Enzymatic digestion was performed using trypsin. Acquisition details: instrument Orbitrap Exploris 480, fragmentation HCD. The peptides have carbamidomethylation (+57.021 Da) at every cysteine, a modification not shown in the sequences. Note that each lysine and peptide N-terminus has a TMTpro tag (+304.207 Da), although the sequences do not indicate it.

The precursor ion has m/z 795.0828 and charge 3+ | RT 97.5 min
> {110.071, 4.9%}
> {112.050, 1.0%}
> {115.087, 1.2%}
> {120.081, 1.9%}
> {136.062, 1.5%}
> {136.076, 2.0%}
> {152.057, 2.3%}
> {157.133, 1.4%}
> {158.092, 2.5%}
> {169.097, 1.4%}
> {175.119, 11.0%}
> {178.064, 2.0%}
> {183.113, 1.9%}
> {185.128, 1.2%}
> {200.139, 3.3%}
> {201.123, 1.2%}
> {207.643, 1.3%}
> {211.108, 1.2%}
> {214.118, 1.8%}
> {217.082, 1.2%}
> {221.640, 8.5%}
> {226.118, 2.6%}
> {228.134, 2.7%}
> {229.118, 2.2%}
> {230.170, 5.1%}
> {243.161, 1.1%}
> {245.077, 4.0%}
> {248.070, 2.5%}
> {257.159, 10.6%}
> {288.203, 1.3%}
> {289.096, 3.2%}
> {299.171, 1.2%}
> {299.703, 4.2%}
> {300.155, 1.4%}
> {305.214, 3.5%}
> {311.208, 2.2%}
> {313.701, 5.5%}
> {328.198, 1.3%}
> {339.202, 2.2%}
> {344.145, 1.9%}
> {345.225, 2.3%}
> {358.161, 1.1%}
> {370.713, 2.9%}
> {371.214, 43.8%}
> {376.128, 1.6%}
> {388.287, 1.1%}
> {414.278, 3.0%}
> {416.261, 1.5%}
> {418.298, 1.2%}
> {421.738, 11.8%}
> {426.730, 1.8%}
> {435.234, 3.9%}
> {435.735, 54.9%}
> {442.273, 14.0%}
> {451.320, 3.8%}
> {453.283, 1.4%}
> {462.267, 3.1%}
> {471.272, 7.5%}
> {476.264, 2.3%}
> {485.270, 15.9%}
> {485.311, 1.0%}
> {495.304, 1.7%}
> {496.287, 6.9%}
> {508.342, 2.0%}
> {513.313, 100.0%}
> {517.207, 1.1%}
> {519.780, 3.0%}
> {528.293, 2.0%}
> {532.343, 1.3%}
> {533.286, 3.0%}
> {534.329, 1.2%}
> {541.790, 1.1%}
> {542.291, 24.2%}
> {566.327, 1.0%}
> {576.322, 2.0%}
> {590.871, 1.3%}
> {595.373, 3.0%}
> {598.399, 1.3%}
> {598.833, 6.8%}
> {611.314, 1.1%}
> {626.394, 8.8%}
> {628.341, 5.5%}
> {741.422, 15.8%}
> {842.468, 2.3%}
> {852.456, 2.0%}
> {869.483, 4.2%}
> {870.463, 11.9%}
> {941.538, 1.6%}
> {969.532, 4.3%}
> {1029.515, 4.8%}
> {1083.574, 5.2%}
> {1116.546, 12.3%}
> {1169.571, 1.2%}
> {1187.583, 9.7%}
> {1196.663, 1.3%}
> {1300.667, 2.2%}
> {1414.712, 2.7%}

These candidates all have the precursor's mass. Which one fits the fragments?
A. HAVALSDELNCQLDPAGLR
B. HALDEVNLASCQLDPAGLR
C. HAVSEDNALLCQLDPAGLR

Option B, HALDEVNLASCQLDPAGLR.

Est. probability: 98%
Peak annotations: H immonium at 110.071; internal AL-CO at 157.133; y1-NH3 at 158.092; internal PA at 169.097; y1 at 175.119; internal AL at 185.128; internal NL-CO at 200.139; internal LD-CO at 201.123; internal VN at 214.118; internal DE-CO at 217.082; b1^2 at 221.640; internal PAG at 226.118; internal NL at 228.134; internal LD at 229.118; internal DE at 245.077; internal SC at 248.070; b2^2 at 257.159; y2 at 288.203; internal CQ at 289.096; internal NLA at 299.171; internal ALD at 300.155; tag ion at 305.214; b3^2 at 313.701; y3-NH3 at 328.198; internal PAGL at 339.202; internal DEV at 344.145; y3 at 345.225; internal LDE at 358.161; b4^2 at 371.214; internal SCQ at 376.128; a1 at 414.278; y4 at 416.261; b5-H2O^2 at 426.730; b5^2 at 435.735; b1 at 442.273; b6-H2O^2 at 476.264; b6^2 at 485.270; a2 at 485.311; b2-H2O at 495.304; y5-NH3 at 496.287; b2 at 513.313; internal CQLD at 517.207; b7-H2O^2 at 533.286; b7^2 at 542.291; a3 at 598.399; b8^2 at 598.833; y6-NH3 at 611.314; b3 at 626.394; y6 at 628.341; b4 at 741.422; a5 at 842.468; b5-H2O at 852.456; y8 at 869.483; b5 at 870.463; a6 at 941.538; b6 at 969.532; y9 at 1029.515; b7 at 1083.574; y10 at 1116.546; y11-H2O at 1169.571; y11 at 1187.583; b8 at 1196.663; y12 at 1300.667; y13 at 1414.712